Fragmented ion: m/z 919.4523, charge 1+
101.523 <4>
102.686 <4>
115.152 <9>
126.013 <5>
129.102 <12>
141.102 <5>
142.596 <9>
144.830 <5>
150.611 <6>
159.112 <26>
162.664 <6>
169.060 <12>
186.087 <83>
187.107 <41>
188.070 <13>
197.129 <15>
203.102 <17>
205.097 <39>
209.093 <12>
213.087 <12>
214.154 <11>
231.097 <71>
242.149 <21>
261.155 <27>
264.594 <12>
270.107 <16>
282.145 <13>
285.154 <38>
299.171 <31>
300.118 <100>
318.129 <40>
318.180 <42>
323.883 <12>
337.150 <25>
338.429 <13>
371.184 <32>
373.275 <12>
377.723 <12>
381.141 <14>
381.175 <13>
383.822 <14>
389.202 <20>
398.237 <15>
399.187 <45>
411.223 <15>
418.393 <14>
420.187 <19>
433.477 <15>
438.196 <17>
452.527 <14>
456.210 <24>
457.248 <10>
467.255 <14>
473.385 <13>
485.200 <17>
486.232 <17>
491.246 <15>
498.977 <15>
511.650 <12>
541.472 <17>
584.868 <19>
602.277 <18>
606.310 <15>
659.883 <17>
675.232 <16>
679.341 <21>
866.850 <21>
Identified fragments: 203.10 a2; 205.10 y1; 231.10 b2; 285.15 internal VGQ; 299.17 internal GQL; 318.13 b3; 318.18 y2; 398.24 internal VGQL; 399.19 b4-H2O; 456.21 b5-H2O; 486.23 y4-NH3; 602.28 b6
Likeliest peptide: TESVGQLW - near certain, 98%
Monoisotopic mass: 918.4447 Da; Source protein: Terminal uridylyltransferase 7 (TUT7, Q5VYS8); Organism: Homo sapiens

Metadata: Sample organism: Homo sapiens. The study asks whether proteasome-catalyzed peptide cis-splicing generates HLA class I-bound HIV-1 epitopes on infected cells. HLA-I peptides were immunoprecipitated from HIV-1-infected and uninfected human cell lines (C8166 T cells and CD4.221 single HLA allele transfectants) and sequenced de novo by LC-MS/MS to find spliced viral peptides. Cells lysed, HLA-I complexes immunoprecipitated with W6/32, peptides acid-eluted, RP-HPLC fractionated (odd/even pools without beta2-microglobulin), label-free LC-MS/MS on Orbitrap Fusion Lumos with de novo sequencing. Recorded for this sample: strain: C8166; material: T cell line cells; treatment: HIV-1 IIIB infection; extract: HLA class I-bound peptides (W6/32 immunoprecipitation). Was there a digestion step? No, the peptides were measured without protease treatment. Instrument | Orbitrap Fusion Lumos.